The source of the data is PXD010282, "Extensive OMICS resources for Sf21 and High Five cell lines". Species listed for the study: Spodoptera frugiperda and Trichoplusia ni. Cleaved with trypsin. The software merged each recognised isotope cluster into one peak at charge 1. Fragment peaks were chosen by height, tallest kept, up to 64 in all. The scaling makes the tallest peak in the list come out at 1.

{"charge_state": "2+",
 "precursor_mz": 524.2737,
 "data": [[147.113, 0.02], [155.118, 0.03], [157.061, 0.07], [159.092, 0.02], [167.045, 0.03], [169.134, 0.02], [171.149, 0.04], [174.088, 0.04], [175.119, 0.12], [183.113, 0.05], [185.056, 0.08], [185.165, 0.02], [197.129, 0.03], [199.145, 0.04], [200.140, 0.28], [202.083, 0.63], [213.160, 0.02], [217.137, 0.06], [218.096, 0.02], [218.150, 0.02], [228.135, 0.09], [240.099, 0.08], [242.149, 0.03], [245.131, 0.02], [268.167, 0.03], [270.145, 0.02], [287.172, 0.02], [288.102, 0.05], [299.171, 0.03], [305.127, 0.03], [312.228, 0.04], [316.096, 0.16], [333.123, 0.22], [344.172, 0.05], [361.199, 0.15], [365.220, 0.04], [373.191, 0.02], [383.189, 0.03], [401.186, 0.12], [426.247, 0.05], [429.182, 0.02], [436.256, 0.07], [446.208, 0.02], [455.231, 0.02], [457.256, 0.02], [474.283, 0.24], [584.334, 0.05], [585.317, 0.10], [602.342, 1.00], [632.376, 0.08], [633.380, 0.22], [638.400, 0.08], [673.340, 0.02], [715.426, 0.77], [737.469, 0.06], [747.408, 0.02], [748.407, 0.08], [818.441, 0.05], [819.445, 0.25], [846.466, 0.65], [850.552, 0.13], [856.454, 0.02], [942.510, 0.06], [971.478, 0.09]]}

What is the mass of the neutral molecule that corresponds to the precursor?
1046.533 Da, the result of (m/z minus 1.00728) times 2.

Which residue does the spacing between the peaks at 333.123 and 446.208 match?
Observed difference: 113.085. Matching residue: leucine or isoleucine (L/I). Residue mass: 113.084.

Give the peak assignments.
175.119,y1
361.199,y2
474.283,y3
602.342,y4
715.426,y5
846.466,y6
202.083,b2
333.123,b3
446.208,b4
344.172,y2-NH3
457.256,y3-NH3
584.334,y4-H2O
585.317,y4-NH3
185.056,b2-NH3
316.096,b3-NH3
429.182,b4-NH3
174.088,a2
305.127,a3
217.137,internal MI-CO
242.149,internal IQ
245.131,internal MI
373.191,internal MIQ
159.092,immonium W

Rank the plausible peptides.
1. SNMIQLWR | 99%

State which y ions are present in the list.
y1, y2, y3, y4, y5 and y6.